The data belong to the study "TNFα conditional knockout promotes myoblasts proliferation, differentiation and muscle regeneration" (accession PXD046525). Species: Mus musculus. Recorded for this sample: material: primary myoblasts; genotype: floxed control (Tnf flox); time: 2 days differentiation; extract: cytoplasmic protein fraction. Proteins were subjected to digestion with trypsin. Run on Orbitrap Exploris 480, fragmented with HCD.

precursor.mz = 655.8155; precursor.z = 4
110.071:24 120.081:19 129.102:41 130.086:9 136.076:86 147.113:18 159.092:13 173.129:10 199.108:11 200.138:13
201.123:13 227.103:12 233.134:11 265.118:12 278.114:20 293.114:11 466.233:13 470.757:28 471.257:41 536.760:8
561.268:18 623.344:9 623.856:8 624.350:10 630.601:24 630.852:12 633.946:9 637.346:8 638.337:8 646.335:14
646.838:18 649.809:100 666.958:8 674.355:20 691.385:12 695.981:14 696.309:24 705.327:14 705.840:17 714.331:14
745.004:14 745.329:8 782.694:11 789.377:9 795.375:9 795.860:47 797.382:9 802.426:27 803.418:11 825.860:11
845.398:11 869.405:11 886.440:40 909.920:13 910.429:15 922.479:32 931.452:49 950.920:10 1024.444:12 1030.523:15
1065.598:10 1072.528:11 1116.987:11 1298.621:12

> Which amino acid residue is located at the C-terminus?
Lysine, symbol K.

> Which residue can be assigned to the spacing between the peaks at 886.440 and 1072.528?
That is a gap of 186.088, so it matches tryptophan (W) (residue mass 186.079).

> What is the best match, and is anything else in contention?
KLSECLQEVYEPEWPGRDEANK, secure

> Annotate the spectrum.
147.113 y1
789.377 y7
886.440 y8
1072.528 y9
536.760 y9^2+
1298.621 y11
649.809 y11^2+
714.331 y12^2+
795.860 y13^2+
845.398 y14^2+
909.920 y15^2+
561.268 b5
674.355 b6
802.426 b7
931.452 b8
466.233 b8^2+
1030.523 b9
129.102 y1-H2O
130.086 y1-NH3
869.405 y8-NH3
705.327 y12-H2O^2+
173.129 LS-CO internal
199.108 EP-CO internal
201.123 LS internal
227.103 EP internal
265.118 YE-CO internal
293.114 YE internal
136.076 immonium Y
159.092 immonium W
910.429 y15^2+ 13C